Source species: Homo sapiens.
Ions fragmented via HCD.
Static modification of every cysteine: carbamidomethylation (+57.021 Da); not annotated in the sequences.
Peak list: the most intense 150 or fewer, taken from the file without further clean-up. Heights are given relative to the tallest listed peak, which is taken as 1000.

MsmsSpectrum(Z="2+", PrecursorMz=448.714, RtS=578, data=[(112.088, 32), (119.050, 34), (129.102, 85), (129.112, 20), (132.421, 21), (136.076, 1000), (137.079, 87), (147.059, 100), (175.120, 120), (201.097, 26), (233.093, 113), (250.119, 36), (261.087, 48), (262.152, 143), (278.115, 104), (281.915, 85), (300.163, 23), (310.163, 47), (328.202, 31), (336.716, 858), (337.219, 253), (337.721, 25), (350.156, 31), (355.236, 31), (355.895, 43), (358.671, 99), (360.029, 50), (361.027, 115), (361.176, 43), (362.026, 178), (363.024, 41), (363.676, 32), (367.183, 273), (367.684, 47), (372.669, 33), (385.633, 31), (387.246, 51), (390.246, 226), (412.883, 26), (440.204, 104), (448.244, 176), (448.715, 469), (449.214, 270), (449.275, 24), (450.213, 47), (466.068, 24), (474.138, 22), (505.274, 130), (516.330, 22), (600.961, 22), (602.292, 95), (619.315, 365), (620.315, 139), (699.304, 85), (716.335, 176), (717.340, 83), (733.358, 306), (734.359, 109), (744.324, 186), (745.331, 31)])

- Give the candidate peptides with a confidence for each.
    YNNDKSR: 0.99

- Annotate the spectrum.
  175.120 y1
262.152 y2
390.246 y3
505.274 y4
619.315 y5
310.163 y5 2+
733.358 y6
367.183 y6 2+
278.115 b2
602.292 y5-NH3
716.335 y6-NH3
358.671 y6-NH3 2+
261.087 b2-NH3
250.119 a2
440.204 precursor-NH3 2+
448.715 precursor 2+
112.088 Imm-R-NH3
136.076 Imm-Y
137.079 Imm-Y M+1
367.684 y6 2+ M+1
449.214 precursor 2+ M+1
620.315 y5 M+1
717.340 y6-NH3 M+1
734.359 y6 M+1

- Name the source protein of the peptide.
  Polypyrimidine tract-binding protein 2 (PTBP2, Q9UKA9), residues 264 to 270 (not unique: other genes encoding it, 2).

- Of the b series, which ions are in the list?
  b2.

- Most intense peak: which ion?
  m/z 136.076 represents Imm-Y, namely the immonium ion of tyrosine.